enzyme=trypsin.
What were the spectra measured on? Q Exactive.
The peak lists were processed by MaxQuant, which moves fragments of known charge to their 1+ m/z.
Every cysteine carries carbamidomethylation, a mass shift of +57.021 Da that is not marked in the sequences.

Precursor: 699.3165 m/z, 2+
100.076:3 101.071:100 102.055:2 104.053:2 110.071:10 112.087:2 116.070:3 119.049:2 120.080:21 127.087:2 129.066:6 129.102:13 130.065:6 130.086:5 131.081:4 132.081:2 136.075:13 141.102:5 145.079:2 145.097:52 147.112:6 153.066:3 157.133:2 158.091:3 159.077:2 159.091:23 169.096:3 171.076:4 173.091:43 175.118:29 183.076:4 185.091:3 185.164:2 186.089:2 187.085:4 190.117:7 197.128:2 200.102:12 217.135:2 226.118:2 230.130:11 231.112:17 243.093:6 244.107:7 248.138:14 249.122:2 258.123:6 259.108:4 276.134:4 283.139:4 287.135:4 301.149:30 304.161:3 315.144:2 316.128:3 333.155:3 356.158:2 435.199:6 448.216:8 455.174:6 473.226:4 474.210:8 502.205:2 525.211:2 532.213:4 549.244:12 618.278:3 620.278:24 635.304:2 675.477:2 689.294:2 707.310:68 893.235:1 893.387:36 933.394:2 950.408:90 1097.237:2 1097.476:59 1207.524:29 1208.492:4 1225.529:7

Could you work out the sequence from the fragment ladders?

Charge 2+ and m/z 699.3165 put the neutral mass of the precursor at 1396.618 Da.

The y ladder begins at 19.018 (water plus a proton) and is read from the C-terminus:
y1 175.118: +156.100 = R
y2 304.161: +129.043 = E
y3 435.199: +131.038 = M
y4 549.244: +114.045 = N
y5 620.278: +71.034 = A
y6 707.310: +87.032 = S
y7 893.387: +186.077 = W
y8 950.408: +57.021 = G
y9 1097.476: +147.068 = F
y10 1225.529: +128.053 = Q
From the final y ion to the whole peptide (MH+): 172.10 = a gap that could be A + T

Reading from the N-terminal end, the b series starts at a proton (1.007):
b2 173.091: +172.084 = a gap that could be A + T
b3 301.149: +128.058 = Q
b4 448.216: +147.067 = F

Sequence with mass gaps: <gap 172.084>QFGWSANMER.

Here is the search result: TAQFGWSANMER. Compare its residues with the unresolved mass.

The gap of 172.084 is TA, calculated 172.085.
The peptide's calculated mass is 1396.619 Da.

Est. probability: 0.99
Assigned peaks: {"Q immonium": 101.071, "E immonium": 102.055, "M immonium": 104.053, "R-NH3 immonium": 112.087, "F immonium": 120.080, "a2": 145.097, "y1-NH3": 158.091, "W immonium": 159.091, "b2": 173.091, "y1": 175.118, "int AQ": 200.102, "int GW": 244.107, "int QF-CO": 248.138, "int QF": 276.134, "b3-H2O": 283.139, "y2-NH3": 287.135, "b3": 301.149, "y2": 304.161, "int QFG": 333.155, "y3": 435.199, "b4": 448.216, "y4-NH3": 532.213, "y4": 549.244, "y5": 620.278, "y6-H2O": 689.294, "y6": 707.310, "y7": 893.387, "y8": 950.408, "y9": 1097.476, "y10-H2O": 1207.524, "y10": 1225.529}